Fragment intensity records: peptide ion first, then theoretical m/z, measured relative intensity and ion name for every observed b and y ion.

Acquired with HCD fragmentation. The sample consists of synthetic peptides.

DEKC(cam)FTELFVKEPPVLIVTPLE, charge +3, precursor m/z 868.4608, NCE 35
148.060 10 y1
245.077 2 b2
261.145 22 y2
358.197 100 y3
373.172 3 b3
459.245 21 y4
533.202 6 b4
558.313 1 y5
680.271 2 b5
763.863 2 b12^2
781.319 1 b6
812.390 4 b13^2
860.916 1 b14^2
910.450 9 b15^2
966.992 16 b16^2
1023.534 5 b17^2
1123.593 1 b19^2
1170.514 3 b9
1269.582 4 b10

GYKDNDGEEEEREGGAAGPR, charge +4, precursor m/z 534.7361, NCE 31
175.119 5 y1
200.619 4 y4^2
221.092 5 b2
272.172 4 y2
329.193 20 y3
347.146 3 b6^2
375.656 2 b7^2
400.230 20 y4
435.731 10 y9^2
440.178 3 b8^2
464.214 7 b4
471.267 3 y5
500.252 38 y10^2
528.289 4 y6
564.773 60 y11^2
578.257 7 b5
629.295 100 y12^2
639.284 12 y18^3
693.284 11 b6
693.816 19 y13^2
722.327 12 y14^2
750.305 7 b7
833.335 5 b15^2
868.853 3 b16^2
879.348 6 b8

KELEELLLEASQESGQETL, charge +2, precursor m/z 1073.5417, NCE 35
132.102 33 y1
233.150 37 y2
258.145 20 b2
362.192 8 y3
371.229 34 b3
500.271 28 b4
547.272 5 y5
549.308 12 b9^2
584.827 6 b10^2
629.314 35 b5
634.304 9 y6
742.398 79 b6
855.482 100 b7
968.566 70 b8
978.437 5 y9
1097.609 40 b9
1168.646 30 b10
1255.678 8 b11

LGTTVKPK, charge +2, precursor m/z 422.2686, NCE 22
147.113 7 y1
171.113 46 b2
337.216 4 y6^2
673.424 100 y6
697.424 6 b7